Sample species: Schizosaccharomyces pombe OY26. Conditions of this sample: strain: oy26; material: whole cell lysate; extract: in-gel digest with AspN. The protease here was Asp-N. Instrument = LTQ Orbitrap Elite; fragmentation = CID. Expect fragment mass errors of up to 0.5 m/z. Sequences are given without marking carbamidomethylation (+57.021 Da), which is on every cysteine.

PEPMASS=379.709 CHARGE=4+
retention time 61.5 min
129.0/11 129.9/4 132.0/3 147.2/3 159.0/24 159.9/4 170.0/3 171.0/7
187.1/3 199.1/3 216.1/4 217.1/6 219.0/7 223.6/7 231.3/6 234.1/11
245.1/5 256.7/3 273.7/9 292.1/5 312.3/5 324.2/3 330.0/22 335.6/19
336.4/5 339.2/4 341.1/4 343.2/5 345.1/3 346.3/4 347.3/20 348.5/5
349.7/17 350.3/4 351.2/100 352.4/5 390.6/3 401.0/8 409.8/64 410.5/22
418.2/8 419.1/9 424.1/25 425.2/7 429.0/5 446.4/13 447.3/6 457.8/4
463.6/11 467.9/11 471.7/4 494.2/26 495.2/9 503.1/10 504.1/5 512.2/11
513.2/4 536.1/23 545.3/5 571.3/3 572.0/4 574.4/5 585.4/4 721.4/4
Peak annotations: 147.2 = y_1 +K | 234.1 = y_2 +S | 347.3 = y_3 +I | 446.4 = y_4 +V | 574.4 = y_5 +K | 721.4 = y_6 +F | 409.8 = y_7 2+ +P | 273.7 = y_7 3+ | 503.1 = y_8 2+ +W | 335.6 = y_8 3+ | 424.1 = y_10 3+ +KH | 467.9 = y_11 3+ +M | 512.2 = b_4 | 349.7 = b_5 2+ +W | 536.1 = b_8 2+ +PFK | 216.1 = y_2-H2O | 401.0 = y_7-H2O 2+ | 219.0 = a_2 | 159.0 = immonium W | 513.2 = b_4 M+1
Best hit: DMKHWPFKVISK
Estimated probability: 0.99
Formula: C72H110N18O16S; Calculated monoisotopic mass: 1514.8068 Da; Bond coverage: 10 of 11; Protein match: Probable heat shock protein ssa2 (ssa2, O59855); Neutral mass: 1514.807 Da